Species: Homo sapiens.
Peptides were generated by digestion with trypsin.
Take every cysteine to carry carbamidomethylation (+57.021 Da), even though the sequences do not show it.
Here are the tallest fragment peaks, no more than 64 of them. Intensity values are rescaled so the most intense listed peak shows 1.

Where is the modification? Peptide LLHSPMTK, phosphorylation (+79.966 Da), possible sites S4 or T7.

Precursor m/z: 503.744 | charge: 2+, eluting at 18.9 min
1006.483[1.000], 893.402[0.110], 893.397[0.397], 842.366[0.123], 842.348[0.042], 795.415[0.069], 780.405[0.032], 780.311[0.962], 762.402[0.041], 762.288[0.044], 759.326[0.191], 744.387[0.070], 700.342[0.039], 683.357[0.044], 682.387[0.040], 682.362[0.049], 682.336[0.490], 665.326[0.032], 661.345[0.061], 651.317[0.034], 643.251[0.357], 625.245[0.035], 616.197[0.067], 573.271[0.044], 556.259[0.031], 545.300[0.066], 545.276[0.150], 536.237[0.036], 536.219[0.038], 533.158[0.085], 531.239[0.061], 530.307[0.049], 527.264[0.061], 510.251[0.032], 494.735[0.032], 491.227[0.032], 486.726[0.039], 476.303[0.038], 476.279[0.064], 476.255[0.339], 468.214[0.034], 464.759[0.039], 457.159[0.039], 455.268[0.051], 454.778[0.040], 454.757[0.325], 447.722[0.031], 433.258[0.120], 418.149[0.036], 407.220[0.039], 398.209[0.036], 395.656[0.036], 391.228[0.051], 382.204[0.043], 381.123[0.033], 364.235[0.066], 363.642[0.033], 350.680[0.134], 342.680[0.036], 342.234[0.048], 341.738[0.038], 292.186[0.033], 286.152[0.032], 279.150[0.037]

The site turns out to be S4: LLHS(+79.97)PMTK. S4, not T7, is consistent with y(4) at 476.255, b(4) at 531.239 and b(6) at 759.326.

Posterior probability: 0.99
Assigned peaks: 476.255 -> y(4), 643.251 -> y(5), 780.311 -> y(6), 893.397 -> y(7), 364.235 -> b(3), 531.239 -> b(4), 759.326 -> b(6), 545.276 -> y(5)-H3PO4, 625.245 -> y(5)-H2O, 682.336 -> y(6)-H3PO4, 795.415 -> y(7)-H3PO4, 398.209 -> y(7)-H3PO4^2, 433.258 -> b(4)-H3PO4, 530.307 -> b(5)-H3PO4, 661.345 -> b(6)-H3PO4, 762.402 -> b(7)-H3PO4, 842.366 -> b(7)-H2O, 454.757 -> p-H3PO4^2, 494.735 -> p-H2O^2, 1006.483 -> p, 418.149 -> internal LHS(+79.97), 533.158 -> internal HS(+79.97)PM